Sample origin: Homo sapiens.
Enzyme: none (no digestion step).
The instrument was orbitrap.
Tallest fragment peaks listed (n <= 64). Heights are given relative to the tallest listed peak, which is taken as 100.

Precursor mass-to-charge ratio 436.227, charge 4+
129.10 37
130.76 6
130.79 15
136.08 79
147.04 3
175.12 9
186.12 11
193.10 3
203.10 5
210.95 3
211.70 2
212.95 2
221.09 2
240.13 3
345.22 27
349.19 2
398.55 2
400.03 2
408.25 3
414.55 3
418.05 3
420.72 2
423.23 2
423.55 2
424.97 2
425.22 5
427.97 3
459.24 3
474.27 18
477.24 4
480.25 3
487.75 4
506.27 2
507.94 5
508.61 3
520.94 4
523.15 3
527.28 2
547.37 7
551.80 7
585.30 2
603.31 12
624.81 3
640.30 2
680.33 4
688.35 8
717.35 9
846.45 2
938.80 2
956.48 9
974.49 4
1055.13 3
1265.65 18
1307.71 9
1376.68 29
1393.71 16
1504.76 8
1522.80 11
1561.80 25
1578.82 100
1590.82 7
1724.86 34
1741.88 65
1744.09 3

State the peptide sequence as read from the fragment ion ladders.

The neutral mass of the precursor (m/z 436.227, 4+) is 1740.879 Da.

For the y series, read from the C-terminus and start from water plus a proton (19.018):
y1 175.12: +156.10 = R
y3 345.22: +170.10 = possibly A + V, or G + L/I
y4 474.27: +129.05 = E
y5 603.31: +129.04 = E
y6 717.35: +114.04 = N
y8 974.49: +257.14 = possibly E + K, or R + T
y10 1265.65: +291.16 = possibly K + Y
y11 1393.71: +128.06 = Q
y13 1578.82: +185.11 = possibly G + K
Final y -> MH+: 163.07 = Y

Reading the b ions from the N-terminus, with a proton (1.007) as the start:
b2 221.09: +220.08 = possibly G + Y
b3 349.19: +128.10 = K
b4 477.24: +128.05 = Q
b5 640.30: +163.06 = Y

Between the cleavages of b 221.09 and y 1578.82, by the precursor mass: 57.02 = G
Between the cleavages of b 640.30 and y 974.49, by the precursor mass: 128.10 = K

Together the steps give YGKQYK[257.14 Da]NEE[170.10 Da]R, with each open stretch written as its mass.

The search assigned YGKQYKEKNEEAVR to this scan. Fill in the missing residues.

EK weighs 257.138, for the gap of 257.14.
AV weighs 170.106, for the gap of 170.10.
Its calculated mass is 1740.879 Da, and the precursor gives 1740.879.

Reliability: secure
Fragment ions: 175.12 [y1] | 345.22 [y3] | 474.27 [y4] | 603.31 [y5] | 717.35 [y6] | 423.23 [y7^2] | 974.49 [y8] | 487.75 [y8^2] | 551.80 [y9^2] | 1265.65 [y10] | 1393.71 [y11] | 507.94 [y12^3] | 1578.82 [y13] | 221.09 [b2] | 349.19 [b3] | 477.24 [b4] | 640.30 [b5] | 423.55 [b10^3] | 585.30 [y5-H2O] | 956.48 [y8-H2O] | 624.81 [y10-NH3^2] | 1376.68 [y11-NH3] | 688.35 [y11-H2O^2] | 1504.76 [y12-NH3] | 1561.80 [y13-NH3] | 459.24 [b4-H2O] | 193.10 [a2] | 1741.88 [p] | 186.12 [int. GK] | 136.08 [imm. Y]